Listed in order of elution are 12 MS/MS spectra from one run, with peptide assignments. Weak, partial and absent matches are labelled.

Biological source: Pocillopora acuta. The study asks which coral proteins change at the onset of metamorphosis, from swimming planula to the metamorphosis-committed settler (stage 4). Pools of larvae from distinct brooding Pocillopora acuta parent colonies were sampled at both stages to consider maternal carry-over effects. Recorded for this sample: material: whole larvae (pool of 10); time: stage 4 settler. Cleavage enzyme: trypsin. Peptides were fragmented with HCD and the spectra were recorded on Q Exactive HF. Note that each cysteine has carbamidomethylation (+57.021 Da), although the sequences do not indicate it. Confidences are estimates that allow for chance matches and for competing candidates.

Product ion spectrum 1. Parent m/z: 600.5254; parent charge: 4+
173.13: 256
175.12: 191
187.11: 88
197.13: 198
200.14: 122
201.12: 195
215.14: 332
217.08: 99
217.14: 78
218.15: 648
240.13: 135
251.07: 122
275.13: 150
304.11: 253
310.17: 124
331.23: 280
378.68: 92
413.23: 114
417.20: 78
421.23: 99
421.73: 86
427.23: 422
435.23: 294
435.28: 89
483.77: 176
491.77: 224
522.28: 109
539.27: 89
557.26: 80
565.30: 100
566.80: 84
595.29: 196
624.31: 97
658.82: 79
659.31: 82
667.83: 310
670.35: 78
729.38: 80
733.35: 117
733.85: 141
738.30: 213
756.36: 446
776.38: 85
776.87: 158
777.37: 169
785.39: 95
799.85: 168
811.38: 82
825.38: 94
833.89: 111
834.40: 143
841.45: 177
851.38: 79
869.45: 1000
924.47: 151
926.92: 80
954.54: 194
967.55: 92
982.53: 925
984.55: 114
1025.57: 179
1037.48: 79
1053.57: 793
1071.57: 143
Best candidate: ELSSEWNSMSDDDKEQLKEK as its M+1 isotope (prob. 90%)
Mods: none
Annotation:
a2: 215.14
b4: 417.20
y9++: 566.80
y10++: 624.31
y11-H2O++: 658.82
y11-NH3++: 659.31
y11++: 667.83
y12++: 733.35
y12++ isotope: 733.85
y13++: 776.87
y13++ isotope: 777.37
y14-NH3++: 825.38
y14++: 833.89
y14++ isotope: 834.40
y15++: 926.92

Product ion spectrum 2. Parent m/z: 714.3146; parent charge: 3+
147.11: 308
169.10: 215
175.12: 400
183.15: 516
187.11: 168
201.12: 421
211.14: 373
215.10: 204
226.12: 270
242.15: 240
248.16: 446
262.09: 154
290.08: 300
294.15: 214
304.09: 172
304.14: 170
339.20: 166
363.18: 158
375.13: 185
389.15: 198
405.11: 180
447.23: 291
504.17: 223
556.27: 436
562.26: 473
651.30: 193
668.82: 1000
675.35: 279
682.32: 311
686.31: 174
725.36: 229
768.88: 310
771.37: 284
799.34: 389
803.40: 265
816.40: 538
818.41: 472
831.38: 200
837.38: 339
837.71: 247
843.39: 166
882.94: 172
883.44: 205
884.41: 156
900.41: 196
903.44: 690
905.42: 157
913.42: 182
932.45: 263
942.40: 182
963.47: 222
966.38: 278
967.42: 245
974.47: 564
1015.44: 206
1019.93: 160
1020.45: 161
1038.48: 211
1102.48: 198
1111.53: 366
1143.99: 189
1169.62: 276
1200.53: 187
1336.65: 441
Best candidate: YFKDNMPAASDEYNSIM(ox)K as its M+1 isotope (prob. 90%)
Mods: oxidation on M17
Annotation:
y1: 147.11
y2: 294.15
y6: 771.37
b6: 799.34
y7: 900.41
b8: 967.42
y8: 1015.44
b9-H2O: 1020.45
b9: 1038.48
y9: 1102.48

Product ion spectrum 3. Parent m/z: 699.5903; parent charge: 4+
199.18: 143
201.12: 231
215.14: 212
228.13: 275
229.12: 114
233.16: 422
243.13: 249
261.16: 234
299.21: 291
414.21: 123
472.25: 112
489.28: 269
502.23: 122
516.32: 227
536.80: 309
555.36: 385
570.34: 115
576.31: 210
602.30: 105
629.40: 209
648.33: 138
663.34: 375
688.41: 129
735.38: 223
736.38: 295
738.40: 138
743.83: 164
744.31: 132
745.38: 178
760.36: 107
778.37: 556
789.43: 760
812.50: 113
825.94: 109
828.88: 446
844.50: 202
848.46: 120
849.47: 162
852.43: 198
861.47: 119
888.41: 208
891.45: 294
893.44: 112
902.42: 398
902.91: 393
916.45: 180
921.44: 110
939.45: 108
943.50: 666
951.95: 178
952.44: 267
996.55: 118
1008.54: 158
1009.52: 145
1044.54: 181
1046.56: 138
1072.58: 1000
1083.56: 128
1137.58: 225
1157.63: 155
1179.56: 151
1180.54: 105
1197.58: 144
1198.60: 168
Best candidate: SGPCDKECRPIADIGFVIDSSGSIGR as its M+2 isotope (prob. 90%)
Mods: only the fixed ones
Annotation:
y5-NH3: 472.25
y5: 489.28
y6: 576.31
y7: 663.34
b13++: 743.83
y8-H2O: 760.36
y8: 778.37
b15++: 828.88
y9: 891.45
b16++: 902.42
b17++: 951.95
y11: 1137.58

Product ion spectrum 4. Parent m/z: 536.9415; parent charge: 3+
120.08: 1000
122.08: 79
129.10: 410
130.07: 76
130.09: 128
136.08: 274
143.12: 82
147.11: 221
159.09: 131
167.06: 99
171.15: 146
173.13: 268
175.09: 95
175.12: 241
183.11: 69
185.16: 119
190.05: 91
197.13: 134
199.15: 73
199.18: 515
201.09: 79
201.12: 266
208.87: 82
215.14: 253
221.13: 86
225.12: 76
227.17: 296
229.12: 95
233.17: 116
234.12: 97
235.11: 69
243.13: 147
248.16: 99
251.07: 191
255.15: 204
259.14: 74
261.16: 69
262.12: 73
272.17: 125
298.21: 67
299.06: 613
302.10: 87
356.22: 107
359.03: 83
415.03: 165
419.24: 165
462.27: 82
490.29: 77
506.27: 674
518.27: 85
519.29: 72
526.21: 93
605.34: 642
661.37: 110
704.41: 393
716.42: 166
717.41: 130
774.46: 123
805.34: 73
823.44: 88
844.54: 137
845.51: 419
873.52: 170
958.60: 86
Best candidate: EIADDFGGVVVSFPR as its M+1 isotope (prob. 99%)
Mods: none
Annotation:
immonium F: 120.08
y1: 175.12
a2: 215.14
b2-H2O: 225.12
b2: 243.13
y2-NH3: 255.15
int FGG: 262.12
y2: 272.17
int VVV: 298.21
int ADD: 302.10
y3: 419.24
y4: 506.27
b5-H2O: 526.21
y5: 605.34
y6: 704.41
b8: 805.34

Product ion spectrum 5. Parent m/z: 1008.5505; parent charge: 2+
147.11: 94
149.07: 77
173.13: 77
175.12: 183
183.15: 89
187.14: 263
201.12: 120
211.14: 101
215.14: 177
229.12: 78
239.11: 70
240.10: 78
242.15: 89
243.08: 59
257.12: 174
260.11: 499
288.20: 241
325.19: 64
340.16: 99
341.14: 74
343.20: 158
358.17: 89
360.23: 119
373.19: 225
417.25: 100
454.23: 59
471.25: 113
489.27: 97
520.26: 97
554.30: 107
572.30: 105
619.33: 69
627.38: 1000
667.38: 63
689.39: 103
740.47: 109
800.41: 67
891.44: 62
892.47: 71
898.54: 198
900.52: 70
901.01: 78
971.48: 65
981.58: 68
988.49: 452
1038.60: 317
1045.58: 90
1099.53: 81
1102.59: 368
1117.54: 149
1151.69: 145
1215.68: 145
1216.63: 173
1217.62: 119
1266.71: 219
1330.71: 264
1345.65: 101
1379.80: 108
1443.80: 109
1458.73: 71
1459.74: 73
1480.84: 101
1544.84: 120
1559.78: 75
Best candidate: TIQQTIDLGM(ox)GTIPLEIR as its M+1 isotope (prob. 99%)
Mods: oxidation on M10
Annotation:
y1: 175.12
int IP-CO: 183.15
a2: 187.14
int ID-CO: 201.12
int IP: 211.14
b2: 215.14
int ID: 229.12
int IQ: 242.15
int QQ: 257.12
y2: 288.20
b3-H2O: 325.19
b3: 343.20
int QQT: 358.17
y3: 417.25
b4-NH3: 454.23
b4: 471.25
b5-H2O: 554.30
b5: 572.30
y5: 627.38
b6-H2O: 667.38
y6: 740.47
b7: 800.41
y16-NH3++: 892.47
y8: 898.54
y10-CH4SO: 1038.60
y9: 1045.58
y10: 1102.59
y11-CH4SO: 1151.69
y11: 1215.68
y12-CH4SO: 1266.71
y12: 1330.71
y13-CH4SO: 1379.80
y13: 1443.80
y14-CH4SO: 1480.84
y14: 1544.84

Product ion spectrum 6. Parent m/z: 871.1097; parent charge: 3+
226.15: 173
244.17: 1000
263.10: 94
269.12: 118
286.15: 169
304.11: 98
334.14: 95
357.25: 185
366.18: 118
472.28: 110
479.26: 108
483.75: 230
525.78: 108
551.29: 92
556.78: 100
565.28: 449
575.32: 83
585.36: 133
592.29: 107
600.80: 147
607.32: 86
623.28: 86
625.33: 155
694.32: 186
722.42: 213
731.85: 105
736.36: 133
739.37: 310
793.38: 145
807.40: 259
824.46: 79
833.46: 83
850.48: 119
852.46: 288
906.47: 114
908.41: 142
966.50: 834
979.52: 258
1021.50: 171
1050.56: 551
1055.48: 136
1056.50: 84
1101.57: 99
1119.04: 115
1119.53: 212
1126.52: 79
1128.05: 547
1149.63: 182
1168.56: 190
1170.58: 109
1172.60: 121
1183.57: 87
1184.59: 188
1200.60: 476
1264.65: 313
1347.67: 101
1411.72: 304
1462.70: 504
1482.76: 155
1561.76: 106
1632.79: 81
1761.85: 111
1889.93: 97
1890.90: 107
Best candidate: unidentified

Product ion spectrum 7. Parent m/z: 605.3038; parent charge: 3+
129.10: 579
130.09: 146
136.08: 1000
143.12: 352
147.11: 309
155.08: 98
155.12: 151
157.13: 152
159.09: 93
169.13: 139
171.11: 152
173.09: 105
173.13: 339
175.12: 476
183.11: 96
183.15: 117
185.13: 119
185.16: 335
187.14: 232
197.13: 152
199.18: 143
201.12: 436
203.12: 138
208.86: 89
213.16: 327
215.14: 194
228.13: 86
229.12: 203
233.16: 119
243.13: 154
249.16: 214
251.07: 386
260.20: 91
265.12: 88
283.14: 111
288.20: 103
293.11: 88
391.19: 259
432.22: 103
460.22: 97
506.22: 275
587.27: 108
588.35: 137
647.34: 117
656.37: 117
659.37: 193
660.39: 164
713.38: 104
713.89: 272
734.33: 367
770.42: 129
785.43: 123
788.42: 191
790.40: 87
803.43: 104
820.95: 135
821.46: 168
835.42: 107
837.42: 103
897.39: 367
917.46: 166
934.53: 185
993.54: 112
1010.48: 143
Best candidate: VLMPGTGFLYEVDTDR as its M+1 isotope (prob. 90%)
Mods: none
Annotation:
immonium Y: 136.08
y1: 175.12
a2: 185.16
b2: 213.16
y3: 391.19
int PGTGF: 460.22
y4: 506.22
y5-H2O: 587.27
y6: 734.33
y7: 897.39
y8: 1010.48

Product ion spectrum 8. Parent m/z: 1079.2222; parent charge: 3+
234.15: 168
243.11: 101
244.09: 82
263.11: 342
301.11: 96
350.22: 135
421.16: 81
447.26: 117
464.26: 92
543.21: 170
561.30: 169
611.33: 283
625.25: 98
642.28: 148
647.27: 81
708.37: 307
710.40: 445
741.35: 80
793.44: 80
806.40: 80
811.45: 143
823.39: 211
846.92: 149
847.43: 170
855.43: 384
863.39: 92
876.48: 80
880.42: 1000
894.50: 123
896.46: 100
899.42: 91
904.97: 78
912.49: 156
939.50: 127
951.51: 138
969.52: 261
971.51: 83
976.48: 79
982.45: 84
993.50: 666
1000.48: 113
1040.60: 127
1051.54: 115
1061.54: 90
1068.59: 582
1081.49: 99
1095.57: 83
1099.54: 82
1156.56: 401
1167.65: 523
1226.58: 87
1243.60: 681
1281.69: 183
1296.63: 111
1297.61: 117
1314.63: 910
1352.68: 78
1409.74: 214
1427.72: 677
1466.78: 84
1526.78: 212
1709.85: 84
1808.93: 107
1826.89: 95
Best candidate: VLHNFVTTGVVNQGNEVIASYIGDFNNVSK (prob. 75%)
Annotation:
y2: 234.15
int NQ: 243.11
int NE: 244.09
int GNE: 301.11
b3: 350.22
y4: 447.26
b4: 464.26
y5: 561.30
b5: 611.33
y6: 708.37
b6: 710.40
b7-H2O: 793.44
b7: 811.45
y7: 823.39
b16-NH3++: 846.92
b16-NH3++ isotope: 847.43
b16++: 855.43
y8-NH3: 863.39
y8: 880.42
b17-NH3++: 896.46
b17++: 904.97
b8: 912.49
b9-H2O: 951.51
b9: 969.52
y9-NH3: 976.48
y9: 993.50
a10: 1040.60
b10: 1068.59
y10: 1156.56
b11: 1167.65
y11-NH3: 1226.58
y11: 1243.60
b12: 1281.69
y12-H2O: 1296.63
y12-NH3: 1297.61
y12: 1314.63
b13: 1409.74
y13: 1427.72
b14: 1466.78
y14: 1526.78
b16: 1709.85
b17: 1808.93
y17: 1826.89

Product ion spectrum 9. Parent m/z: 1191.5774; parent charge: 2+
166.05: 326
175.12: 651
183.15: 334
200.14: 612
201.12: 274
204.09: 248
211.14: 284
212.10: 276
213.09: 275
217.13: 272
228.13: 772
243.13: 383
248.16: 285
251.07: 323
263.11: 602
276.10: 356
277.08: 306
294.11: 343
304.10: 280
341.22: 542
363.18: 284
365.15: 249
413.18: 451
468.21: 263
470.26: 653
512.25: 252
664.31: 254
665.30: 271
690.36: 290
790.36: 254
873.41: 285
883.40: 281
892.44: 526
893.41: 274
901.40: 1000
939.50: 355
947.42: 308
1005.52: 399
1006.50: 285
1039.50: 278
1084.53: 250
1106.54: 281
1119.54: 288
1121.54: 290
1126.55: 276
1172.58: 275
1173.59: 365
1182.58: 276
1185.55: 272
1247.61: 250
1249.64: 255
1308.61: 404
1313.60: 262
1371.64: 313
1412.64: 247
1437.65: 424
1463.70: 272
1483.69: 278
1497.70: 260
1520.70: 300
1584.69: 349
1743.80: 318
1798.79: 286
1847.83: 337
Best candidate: NILEITLM(ox)ESDTLSDDLVDTK as its M+1 isotope (prob. 99%)
Mods: oxidation on M8
Annotation:
a2: 200.14
b2: 228.13
y2: 248.16
b3: 341.22
y3: 363.18
b4: 470.26
y6: 690.36
y8: 892.44
y9: 1005.52
y10: 1106.54
prec-NH3++: 1182.58
y12: 1308.61
y13: 1437.65
y14-CH4SO: 1520.70
y14: 1584.69
y16: 1798.79

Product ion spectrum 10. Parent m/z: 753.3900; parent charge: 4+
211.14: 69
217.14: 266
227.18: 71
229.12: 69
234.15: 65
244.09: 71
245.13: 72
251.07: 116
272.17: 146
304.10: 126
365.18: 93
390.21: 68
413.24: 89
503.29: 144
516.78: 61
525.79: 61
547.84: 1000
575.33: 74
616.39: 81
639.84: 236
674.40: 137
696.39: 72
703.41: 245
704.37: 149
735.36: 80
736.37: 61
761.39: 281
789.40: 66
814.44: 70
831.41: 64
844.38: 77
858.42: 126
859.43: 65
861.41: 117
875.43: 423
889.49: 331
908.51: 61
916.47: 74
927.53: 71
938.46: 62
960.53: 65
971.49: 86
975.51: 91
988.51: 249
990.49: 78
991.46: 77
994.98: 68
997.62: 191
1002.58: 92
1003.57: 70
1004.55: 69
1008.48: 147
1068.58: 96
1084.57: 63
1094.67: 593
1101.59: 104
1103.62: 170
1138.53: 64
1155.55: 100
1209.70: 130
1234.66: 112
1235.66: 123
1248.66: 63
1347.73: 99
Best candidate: LMNEADEAPKPVQHTLMTIWSILQSR as its M+2 isotope (prob. 85%)
Mods: none
Annotation:
a2: 217.14
b2: 245.13
y3: 390.21
y4: 503.29
y5: 616.39
y6: 703.41
b15++: 831.41
y7: 889.49
b24+++: 916.47
b18-H2O++: 994.98
y8: 1002.58
y9: 1103.62
y10: 1234.66
y10 isotope: 1235.66
y11: 1347.73

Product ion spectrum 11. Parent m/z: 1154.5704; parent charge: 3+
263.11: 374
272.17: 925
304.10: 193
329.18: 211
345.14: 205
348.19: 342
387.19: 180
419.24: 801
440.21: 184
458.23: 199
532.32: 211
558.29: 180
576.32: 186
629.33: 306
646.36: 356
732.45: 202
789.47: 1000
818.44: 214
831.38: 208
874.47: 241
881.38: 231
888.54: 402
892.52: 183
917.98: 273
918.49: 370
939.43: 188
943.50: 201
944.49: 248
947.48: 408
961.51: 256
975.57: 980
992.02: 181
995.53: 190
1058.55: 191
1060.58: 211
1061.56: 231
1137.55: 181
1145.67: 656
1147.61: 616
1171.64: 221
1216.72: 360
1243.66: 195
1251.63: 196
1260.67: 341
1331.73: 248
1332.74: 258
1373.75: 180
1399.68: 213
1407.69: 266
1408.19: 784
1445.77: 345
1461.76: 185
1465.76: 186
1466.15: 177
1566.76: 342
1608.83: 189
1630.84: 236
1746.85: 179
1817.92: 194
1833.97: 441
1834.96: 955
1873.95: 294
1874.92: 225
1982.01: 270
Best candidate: NITPIVQEYFEHGDTEDVLLSLEELNISSR as its M+1 isotope (prob. 80%) / NITPIVQ(deam)EYFEHGDTEDVLLSLEELNISSR (prob. 5%)
Either deamidation, or the instrument picked a heavier isotope.
Annotation, taking the likeliest candidate:
b3: 329.18
y5-H2O: 558.29
y5: 576.32
y7: 818.44
y8: 947.48
b9: 1058.55
y9: 1060.58
y10: 1147.61
y11-NH3: 1243.66
y11: 1260.67
y12: 1373.75
y27++: 1566.76
y16: 1817.92

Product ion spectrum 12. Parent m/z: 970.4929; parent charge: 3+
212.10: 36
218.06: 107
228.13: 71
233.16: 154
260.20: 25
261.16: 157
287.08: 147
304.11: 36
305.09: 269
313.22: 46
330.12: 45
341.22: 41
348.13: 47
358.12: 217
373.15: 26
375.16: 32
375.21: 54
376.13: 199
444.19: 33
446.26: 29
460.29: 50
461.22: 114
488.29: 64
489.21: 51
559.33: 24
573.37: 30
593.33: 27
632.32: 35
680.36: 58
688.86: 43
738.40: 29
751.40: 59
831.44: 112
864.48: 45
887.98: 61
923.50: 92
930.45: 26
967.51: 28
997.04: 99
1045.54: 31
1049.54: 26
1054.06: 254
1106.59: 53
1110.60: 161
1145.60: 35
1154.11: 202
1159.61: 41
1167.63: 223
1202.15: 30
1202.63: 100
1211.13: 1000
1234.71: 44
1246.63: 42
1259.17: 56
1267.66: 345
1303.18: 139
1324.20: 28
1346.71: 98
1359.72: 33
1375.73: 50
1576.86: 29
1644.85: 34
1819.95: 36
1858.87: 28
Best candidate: CGSAISNLNFAIWVLGNFGTVEEVRR (prob. 75%)
Annotation:
b2: 218.06
int NL: 228.13
b3-H2O: 287.08
b3: 305.09
a4: 348.13
b4-H2O: 358.12
b4: 376.13
a5: 461.22
b5: 489.21
y4: 559.33
y11++: 632.32
y12-NH3++: 680.36
y12++: 688.86
y13++: 738.40
y14++: 831.44
y15++: 887.98
y16++: 923.50
y17++: 997.04
y18-NH3++: 1045.54
y18++: 1054.06
y19++: 1110.60
y20++: 1167.63
y21-NH3++: 1202.63
y21++: 1211.13
y22-NH3++: 1259.17
y23++: 1303.18
y24++: 1346.71
y14-NH3: 1644.85